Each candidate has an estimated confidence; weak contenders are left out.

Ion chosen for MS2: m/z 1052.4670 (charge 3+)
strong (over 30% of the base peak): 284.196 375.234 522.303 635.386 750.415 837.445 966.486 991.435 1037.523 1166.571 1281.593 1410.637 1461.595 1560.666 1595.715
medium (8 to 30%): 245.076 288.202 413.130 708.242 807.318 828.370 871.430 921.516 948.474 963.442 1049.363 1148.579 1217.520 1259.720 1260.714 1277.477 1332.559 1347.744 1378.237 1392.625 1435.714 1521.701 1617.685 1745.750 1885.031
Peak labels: none
Candidate: no peptide assigned

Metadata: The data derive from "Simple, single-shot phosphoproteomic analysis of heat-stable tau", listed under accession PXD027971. The study covers Macaca mulatta and Rattus norvegicus. Cleaved with trypsin. Measured on Q Exactive.